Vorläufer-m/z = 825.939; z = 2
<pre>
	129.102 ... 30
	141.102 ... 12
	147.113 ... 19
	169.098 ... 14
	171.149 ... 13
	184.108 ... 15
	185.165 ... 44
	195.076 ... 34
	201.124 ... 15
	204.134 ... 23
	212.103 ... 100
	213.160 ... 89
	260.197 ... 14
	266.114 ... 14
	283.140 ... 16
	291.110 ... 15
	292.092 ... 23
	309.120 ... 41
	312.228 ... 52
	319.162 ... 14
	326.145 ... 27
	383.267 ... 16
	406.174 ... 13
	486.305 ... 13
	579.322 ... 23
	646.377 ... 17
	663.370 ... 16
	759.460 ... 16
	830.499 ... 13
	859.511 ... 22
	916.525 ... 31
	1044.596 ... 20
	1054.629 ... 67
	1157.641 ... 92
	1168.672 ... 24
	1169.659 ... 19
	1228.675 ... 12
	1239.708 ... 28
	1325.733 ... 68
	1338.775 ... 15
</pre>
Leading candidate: NPNPAPTEALTLLN[+0.9840]GK
Probability correct: 99%
Modified residues: deamidation on N14; Formula: C72H119N19O25; Theoretical neutral mass: 1649.8625 Da; Share of listed intensity explained: 54%
Peak assignments: 129.102 is y1-18 | 141.102 is int(PA-28) | 147.113 is y1 | 169.098 is int(PA) | 184.108 is a2 | 195.076 is b2-17 | 204.134 is y2 | 212.103 is b2 | 283.140 is int(NPA) | 309.120 is b3-17 | 319.162 is y3 | 326.145 is b3 | 406.174 is b4-17 | 579.322 is y11^2 | 646.377 is y6 | 663.370 is y13^2 | 759.460 is y7 | 830.499 is y8 | 1157.641 is y11 | 1228.675 is y12 | 1325.733 is y13

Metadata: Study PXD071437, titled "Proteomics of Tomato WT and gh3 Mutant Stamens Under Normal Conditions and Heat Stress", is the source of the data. Taxonomy: Solanum lycopersicum. Sample details: strain: Micro-Tom; material: stamens from 10 mm floral buds. Cleavage enzyme: trypsin. Run on Q Exactive.